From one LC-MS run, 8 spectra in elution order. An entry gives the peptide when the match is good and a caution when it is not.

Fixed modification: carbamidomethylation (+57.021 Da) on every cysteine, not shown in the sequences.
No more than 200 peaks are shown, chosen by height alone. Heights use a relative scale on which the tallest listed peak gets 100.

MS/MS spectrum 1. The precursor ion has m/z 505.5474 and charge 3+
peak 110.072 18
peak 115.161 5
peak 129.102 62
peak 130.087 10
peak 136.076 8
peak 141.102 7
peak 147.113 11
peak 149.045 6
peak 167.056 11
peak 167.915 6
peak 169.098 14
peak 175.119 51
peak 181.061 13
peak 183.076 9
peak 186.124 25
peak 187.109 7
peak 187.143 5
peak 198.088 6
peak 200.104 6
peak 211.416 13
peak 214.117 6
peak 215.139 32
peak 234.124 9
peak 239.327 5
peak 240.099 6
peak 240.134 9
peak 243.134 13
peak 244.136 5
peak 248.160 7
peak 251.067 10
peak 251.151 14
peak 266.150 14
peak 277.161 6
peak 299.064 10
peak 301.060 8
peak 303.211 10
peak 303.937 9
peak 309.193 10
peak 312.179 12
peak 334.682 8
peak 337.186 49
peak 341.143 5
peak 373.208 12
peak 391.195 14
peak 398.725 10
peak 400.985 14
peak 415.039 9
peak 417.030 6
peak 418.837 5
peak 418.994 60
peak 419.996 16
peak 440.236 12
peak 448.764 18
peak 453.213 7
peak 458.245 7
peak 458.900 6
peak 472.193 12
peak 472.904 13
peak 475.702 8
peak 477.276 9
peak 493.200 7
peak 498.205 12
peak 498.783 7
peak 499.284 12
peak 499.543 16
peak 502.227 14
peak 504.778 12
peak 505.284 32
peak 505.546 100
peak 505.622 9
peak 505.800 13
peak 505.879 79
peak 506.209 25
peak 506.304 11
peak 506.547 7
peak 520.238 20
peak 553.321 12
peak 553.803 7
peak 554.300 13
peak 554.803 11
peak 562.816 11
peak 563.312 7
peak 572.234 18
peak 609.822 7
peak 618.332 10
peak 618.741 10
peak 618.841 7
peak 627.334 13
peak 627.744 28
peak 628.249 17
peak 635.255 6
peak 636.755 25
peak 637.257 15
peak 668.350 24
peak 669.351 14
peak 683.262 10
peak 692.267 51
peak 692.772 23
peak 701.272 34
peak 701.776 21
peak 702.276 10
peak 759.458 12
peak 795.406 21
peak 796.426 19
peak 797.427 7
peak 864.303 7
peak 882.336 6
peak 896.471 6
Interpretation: LEEAEKAADESER and a calcium ion in place of two protons (+37.947 Da), position not fixed by the fragments (prob. 90%)
Fragment matches: 505.546 precursor+++ | 505.879 precursor+++ isotope | 175.119 y1 | 692.267 y12-H2O++ | 701.272 y12++ | 215.139 a2 | 627.744 y11-H2O++ | 506.209 precursor+++ 2nd isotope | 636.755 y11++ | 692.772 y12-H2O++ isotope | 701.776 y12++ isotope | 520.238 y4 | 572.234 y10++ | 628.249 y11-H2O++ isotope | 499.543 precursor-H2O+++ | 637.257 y11++ isotope | 502.227 y4-H2O | 391.195 y3 | 243.134 b2 | 498.205 b9++ | 702.276 y12++ 2nd isotope | 506.547 precursor+++ 3rd isotope | 453.213 y8++ | 635.255 y5

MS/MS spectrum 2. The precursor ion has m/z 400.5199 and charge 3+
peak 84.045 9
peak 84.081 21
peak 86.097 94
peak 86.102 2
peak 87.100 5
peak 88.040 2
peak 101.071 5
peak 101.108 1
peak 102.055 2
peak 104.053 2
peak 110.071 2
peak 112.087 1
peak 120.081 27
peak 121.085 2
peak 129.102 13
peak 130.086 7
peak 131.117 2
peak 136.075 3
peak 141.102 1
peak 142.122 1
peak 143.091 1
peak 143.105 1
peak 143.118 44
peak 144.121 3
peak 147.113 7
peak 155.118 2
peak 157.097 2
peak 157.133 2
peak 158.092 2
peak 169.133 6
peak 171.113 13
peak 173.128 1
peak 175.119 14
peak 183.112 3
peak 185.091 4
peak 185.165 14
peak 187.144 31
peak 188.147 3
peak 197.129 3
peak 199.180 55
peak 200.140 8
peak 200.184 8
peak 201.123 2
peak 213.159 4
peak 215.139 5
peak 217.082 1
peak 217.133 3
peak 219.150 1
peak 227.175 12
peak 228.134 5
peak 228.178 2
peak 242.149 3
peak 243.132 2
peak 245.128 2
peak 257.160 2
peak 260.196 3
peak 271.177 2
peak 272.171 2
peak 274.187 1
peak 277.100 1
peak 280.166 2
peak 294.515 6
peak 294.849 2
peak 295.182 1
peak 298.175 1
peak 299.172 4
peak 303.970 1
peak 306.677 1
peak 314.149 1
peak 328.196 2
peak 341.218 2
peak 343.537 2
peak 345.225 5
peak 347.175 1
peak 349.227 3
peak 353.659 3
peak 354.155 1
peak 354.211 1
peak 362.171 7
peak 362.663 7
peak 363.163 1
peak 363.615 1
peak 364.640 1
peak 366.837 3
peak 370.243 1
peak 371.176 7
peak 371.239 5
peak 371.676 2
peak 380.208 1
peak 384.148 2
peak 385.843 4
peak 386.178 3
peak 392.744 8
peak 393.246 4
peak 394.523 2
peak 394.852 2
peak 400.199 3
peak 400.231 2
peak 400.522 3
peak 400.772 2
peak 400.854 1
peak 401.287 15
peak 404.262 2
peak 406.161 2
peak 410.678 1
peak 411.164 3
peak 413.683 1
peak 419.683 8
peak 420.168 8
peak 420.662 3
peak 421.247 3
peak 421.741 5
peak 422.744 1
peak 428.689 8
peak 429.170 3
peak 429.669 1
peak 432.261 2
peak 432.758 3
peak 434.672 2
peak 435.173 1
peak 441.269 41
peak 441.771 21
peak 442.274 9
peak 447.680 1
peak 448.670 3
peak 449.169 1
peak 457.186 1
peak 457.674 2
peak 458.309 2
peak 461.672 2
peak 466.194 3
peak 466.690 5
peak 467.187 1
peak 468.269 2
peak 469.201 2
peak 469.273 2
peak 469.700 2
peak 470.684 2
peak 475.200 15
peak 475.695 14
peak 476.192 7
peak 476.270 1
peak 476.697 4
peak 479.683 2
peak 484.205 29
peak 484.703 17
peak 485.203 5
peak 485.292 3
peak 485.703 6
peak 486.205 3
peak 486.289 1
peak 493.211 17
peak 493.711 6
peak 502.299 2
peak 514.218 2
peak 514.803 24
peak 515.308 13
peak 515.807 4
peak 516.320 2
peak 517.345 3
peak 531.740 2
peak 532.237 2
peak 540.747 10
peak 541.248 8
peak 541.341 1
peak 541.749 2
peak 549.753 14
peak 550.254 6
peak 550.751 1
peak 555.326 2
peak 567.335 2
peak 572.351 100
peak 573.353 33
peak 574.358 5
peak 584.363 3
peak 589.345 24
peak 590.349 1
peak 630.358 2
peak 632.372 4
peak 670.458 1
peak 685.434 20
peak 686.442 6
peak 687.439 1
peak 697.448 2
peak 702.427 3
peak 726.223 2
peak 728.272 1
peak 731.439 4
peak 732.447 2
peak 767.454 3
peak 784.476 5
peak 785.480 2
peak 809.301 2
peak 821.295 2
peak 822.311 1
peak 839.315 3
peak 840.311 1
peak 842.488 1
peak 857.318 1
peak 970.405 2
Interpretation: TLEDQVSELK with a calcium ion in place of two protons (+37.947 Da) (unlocalised) (prob. 90%)
Fragment matches: 86.097 Imm-L/I | 187.144 a2 | 484.205 y8-H2O++ | 84.081 Imm-K-NH3 | 484.703 y8-H2O++ isotope | 493.211 y8++ | 549.753 y9++ | 129.102 y1-H2O | 540.747 y9-H2O++ | 84.045 Imm-E-H2O | 419.683 y7-H2O++ | 428.689 y7++ | 541.248 y9-H2O++ isotope | 147.113 y1 | 130.086 y1-NH3 | 371.176 y6++ | 362.171 y6-H2O++ | 362.663 y6-NH3++ | 485.703 y8-H2O++ 3rd isotope | 493.711 y8++ isotope | 550.254 y9++ isotope | 485.203 y8-H2O++ 2nd isotope | 215.139 b2 | 101.071 Imm-Q | 87.100 Imm-L/I isotope | 400.522 precursor+++ | 197.129 b2-H2O | 260.196 y2 | 188.147 a2 isotope | 366.837 y9+++ | 541.749 y9-H2O++ 2nd isotope | 102.055 Imm-E | 88.040 Imm-D | 371.676 y6++ isotope | 514.218 y4 | 400.854 precursor+++ isotope | 363.163 y6-NH3++ isotope | 550.751 y9++ 2nd isotope | 101.108 Imm-K

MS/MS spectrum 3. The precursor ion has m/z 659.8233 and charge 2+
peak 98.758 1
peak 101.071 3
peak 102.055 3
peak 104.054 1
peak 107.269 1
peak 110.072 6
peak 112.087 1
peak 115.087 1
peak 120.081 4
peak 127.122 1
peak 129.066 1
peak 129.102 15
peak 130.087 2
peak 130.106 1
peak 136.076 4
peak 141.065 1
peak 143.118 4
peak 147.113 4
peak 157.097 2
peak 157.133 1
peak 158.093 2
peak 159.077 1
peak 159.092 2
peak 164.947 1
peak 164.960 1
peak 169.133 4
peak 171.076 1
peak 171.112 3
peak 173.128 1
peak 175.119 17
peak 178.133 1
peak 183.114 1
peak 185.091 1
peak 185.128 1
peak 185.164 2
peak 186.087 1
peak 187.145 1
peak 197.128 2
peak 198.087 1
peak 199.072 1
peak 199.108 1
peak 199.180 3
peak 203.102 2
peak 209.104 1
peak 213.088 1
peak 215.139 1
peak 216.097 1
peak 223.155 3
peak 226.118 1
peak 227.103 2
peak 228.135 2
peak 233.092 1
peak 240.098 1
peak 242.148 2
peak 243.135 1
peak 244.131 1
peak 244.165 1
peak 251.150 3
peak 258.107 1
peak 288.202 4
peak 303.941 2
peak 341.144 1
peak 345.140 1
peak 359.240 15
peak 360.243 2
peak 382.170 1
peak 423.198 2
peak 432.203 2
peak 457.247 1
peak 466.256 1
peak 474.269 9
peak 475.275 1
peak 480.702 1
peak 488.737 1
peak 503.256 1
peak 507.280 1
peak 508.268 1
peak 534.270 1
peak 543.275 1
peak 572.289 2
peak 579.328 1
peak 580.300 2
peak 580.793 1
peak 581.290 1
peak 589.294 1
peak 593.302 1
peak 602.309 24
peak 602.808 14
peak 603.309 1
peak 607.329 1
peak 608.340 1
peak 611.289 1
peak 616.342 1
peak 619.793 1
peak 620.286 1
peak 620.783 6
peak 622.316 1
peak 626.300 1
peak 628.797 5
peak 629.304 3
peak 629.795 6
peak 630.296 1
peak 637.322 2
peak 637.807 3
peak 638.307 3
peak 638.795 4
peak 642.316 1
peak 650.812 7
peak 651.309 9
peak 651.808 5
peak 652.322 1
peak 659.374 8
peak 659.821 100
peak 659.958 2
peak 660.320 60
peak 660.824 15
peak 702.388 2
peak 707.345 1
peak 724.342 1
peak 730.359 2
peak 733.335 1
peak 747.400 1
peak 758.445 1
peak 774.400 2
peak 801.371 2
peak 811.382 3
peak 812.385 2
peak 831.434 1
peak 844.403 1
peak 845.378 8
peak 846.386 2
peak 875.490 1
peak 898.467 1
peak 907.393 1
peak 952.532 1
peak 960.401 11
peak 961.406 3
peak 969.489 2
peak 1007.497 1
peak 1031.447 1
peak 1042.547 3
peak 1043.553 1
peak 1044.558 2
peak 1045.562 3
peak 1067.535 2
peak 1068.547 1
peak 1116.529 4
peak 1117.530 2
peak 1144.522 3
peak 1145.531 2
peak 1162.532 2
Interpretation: DTQLHLDDALR, carrying a sodium ion in place of a proton (+21.982 Da) at an undetermined site (prob. 90%)
Fragment matches: 659.821 precursor++ | 660.320 precursor++ isotope | 175.119 y1 | 660.824 precursor++ 2nd isotope | 359.240 y3 | 960.401 b8 | 651.309 precursor-NH3++ | 474.269 y4 | 845.378 b7 | 650.812 precursor-H2O++ | 110.072 Imm-H | 651.808 precursor-NH3++ isotope | 1116.529 a10 | 288.202 y2 | 961.406 b8 isotope | 1144.522 b10 | 101.071 Imm-Q | 158.093 y1-NH3 | 846.386 b7 isotope | 423.198 b7++ | 360.243 y3 isotope | 1145.531 b10 isotope | 702.388 y6 | 1117.530 a10 isotope | 730.359 b6 | 480.702 b8++ | 112.087 Imm-R-NH3 | 1031.447 b9 | 475.275 y4 isotope | 457.247 y4-NH3 | 589.294 y5 | 952.532 y8

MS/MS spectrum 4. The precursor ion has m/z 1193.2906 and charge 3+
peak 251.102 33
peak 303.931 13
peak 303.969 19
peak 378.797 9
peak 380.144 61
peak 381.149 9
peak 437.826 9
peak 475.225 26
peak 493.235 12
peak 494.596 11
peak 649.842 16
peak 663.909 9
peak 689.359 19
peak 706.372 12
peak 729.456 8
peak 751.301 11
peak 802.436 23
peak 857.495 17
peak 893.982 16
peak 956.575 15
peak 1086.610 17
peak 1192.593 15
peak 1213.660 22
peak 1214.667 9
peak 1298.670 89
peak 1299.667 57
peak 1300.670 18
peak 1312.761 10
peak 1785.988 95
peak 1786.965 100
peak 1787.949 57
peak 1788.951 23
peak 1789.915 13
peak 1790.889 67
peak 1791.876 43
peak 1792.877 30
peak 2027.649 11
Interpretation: TIIQHRHPFIEWARPPQPSGVDKANEMPAPR selected as M+2 (prob. 30%); another sequence or form (prob. 70%)
Fragment matches: 1785.988 b14 | 1790.889 y17

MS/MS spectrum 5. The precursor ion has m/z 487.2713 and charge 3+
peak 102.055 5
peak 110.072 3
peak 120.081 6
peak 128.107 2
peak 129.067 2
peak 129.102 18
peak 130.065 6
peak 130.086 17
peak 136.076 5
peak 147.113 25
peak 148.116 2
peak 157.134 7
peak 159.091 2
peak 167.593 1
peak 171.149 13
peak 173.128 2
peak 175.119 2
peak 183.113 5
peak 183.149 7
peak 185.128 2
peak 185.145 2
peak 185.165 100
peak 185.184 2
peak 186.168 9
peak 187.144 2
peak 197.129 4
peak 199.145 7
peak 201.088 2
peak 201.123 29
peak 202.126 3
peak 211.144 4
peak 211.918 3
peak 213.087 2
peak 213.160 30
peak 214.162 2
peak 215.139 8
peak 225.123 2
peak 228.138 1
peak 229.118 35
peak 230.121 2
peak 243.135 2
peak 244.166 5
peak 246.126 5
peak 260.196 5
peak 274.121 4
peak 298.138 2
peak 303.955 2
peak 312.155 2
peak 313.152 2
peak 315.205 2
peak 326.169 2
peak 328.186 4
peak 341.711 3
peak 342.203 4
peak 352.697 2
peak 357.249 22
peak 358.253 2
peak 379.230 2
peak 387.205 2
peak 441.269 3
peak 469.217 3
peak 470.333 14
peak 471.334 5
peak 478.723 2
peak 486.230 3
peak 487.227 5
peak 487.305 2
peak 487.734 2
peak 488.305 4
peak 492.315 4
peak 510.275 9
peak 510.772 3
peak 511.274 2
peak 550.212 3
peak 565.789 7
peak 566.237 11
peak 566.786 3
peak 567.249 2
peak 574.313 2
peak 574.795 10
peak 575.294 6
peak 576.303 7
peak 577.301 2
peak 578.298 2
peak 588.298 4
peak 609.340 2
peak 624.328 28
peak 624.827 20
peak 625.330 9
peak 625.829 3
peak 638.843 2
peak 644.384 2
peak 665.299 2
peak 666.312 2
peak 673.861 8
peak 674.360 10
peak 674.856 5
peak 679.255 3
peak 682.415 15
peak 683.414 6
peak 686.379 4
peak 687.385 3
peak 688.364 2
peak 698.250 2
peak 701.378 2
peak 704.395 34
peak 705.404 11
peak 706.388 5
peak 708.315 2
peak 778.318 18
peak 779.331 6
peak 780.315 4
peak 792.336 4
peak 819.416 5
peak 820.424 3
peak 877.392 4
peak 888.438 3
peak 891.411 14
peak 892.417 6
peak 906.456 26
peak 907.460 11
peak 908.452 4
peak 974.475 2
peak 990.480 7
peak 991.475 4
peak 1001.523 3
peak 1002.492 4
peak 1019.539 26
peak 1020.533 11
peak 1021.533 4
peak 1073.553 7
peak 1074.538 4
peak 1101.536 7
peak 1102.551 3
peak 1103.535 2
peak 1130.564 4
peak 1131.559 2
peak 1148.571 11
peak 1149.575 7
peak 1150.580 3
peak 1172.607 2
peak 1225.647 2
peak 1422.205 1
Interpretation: LVVEISDPDLPLK with a sodium ion in place of a proton (+21.982 Da) (unlocalised) (prob. 90%)
From protein: Myosin-binding protein C, fast-type (Mybpc2, Q5XKE0)
Fragment matches: 185.165 a2 | 229.118 int(VE) | 704.395 y6 | 213.160 b2 | 201.123 int(IS) | 624.328 y11++ | 906.456 y8 | 1019.539 y9 | 147.113 y1 | 357.249 y3 | 624.827 y11++ isotope | 129.102 y1-H2O | 130.086 y1-NH3 | 470.333 y4 | 171.149 int(VV-CO) | 1148.571 y10 | 907.460 y8 isotope | 705.404 y6 isotope | 1020.533 y9 isotope | 674.360 y12++ isotope | 574.795 y10++ | 186.168 a2 isotope | 625.330 y11++ 2nd isotope | 510.275 y9++ | 673.861 y12++ | 215.139 int(EI-CO) | 1149.575 y10 isotope | 990.480 b9 | 183.149 int(LP-CO) | 565.789 y10-H2O++ | 199.145 int(VV) | 575.294 y10++ isotope | 819.416 y7 | 260.196 y2 | 102.055 Imm-E | 183.113 int(IS-H2O) | 674.856 y12++ 2nd isotope | 471.334 y4 isotope | 211.144 int(LP) | 686.379 y6-H2O | 991.475 b9 isotope | 342.203 int(VEI) | 1130.564 y10-H2O | 1021.533 y9 2nd isotope | 328.186 int(VVE) | 510.772 y9++ isotope | 1001.523 y9-H2O | 888.438 y8-H2O | 625.829 y11++ 3rd isotope | 1150.580 y10 2nd isotope | 202.126 int(IS) isotope | 687.385 y6-H2O isotope | 441.269 b4 | 820.424 y7 isotope | 352.697 y6++ | 225.123 int(EI-H2O) | 173.128 int(IS-CO) | 1131.559 y10-H2O isotope | 214.162 b2 isotope | 243.135 int(EI) | 358.253 y3 isotope | 213.087 int(DP) | 230.121 int(VE) isotope | 148.116 y1 isotope | 511.274 y9++ 2nd isotope

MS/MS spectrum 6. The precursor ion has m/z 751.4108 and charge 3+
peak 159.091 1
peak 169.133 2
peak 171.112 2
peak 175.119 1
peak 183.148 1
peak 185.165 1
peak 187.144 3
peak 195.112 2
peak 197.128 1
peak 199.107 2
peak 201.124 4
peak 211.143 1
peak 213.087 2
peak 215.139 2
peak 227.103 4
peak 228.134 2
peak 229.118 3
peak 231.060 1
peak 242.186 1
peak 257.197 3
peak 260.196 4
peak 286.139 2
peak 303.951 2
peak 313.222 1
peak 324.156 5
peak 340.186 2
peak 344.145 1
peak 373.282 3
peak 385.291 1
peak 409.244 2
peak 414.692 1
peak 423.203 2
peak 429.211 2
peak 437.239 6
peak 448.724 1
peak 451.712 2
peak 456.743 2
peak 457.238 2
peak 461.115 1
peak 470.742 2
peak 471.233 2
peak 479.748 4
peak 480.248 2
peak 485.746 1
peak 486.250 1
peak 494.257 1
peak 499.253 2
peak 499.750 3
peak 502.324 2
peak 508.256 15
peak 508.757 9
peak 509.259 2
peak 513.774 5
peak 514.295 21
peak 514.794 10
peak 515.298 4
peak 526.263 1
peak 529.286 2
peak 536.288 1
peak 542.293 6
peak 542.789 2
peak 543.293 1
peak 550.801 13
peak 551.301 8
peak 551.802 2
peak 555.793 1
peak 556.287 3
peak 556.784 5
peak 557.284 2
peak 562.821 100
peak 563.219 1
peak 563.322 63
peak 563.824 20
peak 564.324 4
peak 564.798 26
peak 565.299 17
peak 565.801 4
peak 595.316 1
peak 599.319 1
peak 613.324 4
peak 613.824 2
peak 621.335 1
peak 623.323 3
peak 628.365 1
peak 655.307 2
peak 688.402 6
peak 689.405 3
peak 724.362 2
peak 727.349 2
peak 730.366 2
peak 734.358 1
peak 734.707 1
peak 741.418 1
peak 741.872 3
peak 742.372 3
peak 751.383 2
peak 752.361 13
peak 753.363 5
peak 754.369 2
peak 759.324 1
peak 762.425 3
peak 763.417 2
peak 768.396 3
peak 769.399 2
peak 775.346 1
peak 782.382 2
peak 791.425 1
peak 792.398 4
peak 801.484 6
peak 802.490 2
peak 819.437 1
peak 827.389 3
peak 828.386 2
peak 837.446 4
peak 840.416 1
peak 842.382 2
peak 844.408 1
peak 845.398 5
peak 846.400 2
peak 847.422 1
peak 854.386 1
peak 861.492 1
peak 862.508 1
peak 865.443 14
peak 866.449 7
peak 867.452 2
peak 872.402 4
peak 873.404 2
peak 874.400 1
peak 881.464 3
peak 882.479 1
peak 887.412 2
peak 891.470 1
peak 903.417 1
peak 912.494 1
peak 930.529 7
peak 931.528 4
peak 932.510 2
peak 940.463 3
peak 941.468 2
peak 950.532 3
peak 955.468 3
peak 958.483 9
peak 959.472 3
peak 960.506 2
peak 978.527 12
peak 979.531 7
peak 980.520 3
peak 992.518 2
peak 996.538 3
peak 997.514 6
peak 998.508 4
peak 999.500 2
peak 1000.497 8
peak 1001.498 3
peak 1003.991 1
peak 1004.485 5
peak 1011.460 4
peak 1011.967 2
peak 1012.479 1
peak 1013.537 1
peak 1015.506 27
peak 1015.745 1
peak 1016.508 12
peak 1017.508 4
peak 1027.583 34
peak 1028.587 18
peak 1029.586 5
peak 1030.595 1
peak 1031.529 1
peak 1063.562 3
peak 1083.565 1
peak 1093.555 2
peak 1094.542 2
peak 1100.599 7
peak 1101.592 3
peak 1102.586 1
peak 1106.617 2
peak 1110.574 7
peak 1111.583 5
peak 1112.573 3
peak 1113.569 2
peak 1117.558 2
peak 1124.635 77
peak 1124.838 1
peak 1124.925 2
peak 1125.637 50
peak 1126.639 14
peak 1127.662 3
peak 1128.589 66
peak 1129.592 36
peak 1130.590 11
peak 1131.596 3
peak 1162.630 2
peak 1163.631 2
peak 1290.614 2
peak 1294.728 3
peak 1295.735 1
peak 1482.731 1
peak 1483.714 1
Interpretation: no reliable match

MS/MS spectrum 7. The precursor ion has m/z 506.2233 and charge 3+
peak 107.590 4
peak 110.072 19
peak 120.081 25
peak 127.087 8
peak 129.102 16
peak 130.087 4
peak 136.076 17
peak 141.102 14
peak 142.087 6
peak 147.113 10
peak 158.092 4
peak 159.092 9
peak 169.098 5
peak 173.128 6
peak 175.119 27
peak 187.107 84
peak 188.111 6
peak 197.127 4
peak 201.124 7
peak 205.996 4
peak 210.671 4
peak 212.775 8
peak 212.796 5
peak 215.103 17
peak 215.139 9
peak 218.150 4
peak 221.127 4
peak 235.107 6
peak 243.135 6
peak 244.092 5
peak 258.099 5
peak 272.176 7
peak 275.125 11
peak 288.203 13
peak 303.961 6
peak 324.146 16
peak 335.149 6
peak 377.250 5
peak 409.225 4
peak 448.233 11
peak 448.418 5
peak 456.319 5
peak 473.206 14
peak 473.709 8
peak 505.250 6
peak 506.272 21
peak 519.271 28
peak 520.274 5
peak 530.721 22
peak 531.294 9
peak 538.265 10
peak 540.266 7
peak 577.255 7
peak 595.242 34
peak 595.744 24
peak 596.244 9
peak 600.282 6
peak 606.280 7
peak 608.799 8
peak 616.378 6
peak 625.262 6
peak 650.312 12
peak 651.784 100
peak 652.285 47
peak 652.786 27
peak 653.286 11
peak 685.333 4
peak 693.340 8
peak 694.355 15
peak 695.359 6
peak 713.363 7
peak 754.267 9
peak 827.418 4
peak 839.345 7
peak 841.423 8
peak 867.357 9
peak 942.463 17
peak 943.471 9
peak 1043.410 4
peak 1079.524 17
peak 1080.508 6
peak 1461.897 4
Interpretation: DVIEDCLMALCR with a sodium ion in place of a proton (+21.982 Da); the site is not settled (prob. 90%)
From protein: Ryanodine receptor 1 (Ryr1, E9PZQ0)
Fragment matches: 651.784 y10++ | 187.107 a2 | 652.285 y10++ isotope | 595.242 y9++ | 519.271 y4 | 652.786 y10++ 2nd isotope | 175.119 y1 | 595.744 y9++ isotope | 530.721 y8++ | 215.103 b2 | 650.312 y5 | 653.286 y10++ 3rd isotope | 448.233 y3 | 596.244 y9++ 2nd isotope | 754.267 b6 | 215.139 int(IE-CO) | 867.357 b7 | 335.149 y2 | 243.135 int(IE) | 188.111 a2 isotope | 520.274 y4 isotope | 1043.410 y8-NH3 | 158.092 y1-NH3

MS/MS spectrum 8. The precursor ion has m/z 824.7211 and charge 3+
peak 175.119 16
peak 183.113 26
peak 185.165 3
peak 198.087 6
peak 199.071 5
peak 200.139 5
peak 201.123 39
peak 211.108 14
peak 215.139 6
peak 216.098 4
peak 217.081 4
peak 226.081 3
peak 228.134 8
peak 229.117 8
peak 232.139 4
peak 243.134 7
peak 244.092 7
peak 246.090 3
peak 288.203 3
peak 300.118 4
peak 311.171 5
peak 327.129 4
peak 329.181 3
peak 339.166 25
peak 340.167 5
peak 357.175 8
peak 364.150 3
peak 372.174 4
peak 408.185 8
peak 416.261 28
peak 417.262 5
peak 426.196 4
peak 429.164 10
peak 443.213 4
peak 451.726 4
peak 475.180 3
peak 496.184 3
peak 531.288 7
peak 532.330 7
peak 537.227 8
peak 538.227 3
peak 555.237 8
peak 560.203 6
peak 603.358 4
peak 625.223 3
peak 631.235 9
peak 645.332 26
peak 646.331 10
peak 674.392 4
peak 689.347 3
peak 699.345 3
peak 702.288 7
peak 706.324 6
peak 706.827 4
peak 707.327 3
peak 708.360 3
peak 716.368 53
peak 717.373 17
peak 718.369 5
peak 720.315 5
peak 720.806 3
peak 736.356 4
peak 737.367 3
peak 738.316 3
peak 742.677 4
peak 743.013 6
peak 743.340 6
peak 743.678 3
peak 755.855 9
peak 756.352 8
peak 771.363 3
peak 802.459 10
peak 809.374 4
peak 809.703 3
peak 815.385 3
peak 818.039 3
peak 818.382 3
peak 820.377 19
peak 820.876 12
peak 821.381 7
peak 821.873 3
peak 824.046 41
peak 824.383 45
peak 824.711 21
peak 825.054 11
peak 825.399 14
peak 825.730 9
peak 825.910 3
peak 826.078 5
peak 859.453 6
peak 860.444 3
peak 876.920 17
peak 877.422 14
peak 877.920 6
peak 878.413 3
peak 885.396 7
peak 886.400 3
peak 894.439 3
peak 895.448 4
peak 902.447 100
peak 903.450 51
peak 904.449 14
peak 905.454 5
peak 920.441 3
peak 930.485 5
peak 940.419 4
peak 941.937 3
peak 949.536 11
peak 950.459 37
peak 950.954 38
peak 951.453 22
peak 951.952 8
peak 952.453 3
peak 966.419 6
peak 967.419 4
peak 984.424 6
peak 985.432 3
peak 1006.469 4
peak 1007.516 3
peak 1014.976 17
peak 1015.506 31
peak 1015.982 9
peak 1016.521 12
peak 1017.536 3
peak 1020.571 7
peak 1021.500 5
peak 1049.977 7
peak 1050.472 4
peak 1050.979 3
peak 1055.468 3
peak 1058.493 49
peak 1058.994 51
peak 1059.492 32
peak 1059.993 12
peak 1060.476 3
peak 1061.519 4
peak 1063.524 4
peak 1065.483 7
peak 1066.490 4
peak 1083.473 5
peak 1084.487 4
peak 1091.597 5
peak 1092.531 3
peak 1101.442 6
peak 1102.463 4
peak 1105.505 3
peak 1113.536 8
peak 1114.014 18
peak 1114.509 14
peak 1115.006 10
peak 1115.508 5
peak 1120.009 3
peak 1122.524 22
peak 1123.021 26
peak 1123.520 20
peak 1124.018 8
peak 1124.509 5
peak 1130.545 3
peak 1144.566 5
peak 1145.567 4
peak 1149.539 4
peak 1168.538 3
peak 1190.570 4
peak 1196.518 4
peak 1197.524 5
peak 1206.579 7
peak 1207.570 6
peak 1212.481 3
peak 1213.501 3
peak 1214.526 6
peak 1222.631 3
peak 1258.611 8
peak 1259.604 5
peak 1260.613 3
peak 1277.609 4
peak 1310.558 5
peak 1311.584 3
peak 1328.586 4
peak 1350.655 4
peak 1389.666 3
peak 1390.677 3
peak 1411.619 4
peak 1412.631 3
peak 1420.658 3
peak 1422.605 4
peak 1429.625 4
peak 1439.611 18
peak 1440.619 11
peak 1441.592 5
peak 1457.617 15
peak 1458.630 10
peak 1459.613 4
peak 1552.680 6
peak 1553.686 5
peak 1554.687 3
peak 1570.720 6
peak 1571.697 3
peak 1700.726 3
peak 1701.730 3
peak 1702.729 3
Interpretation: none found

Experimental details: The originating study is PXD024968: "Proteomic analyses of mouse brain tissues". The sample analysed here came from Mus musculus. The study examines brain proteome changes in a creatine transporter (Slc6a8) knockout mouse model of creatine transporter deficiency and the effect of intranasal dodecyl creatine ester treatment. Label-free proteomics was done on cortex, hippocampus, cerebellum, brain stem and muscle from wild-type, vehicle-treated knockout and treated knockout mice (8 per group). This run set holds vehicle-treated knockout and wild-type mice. The protease here was trypsin. Fragment spectra were generated by HCD and measured on Q Exactive HF.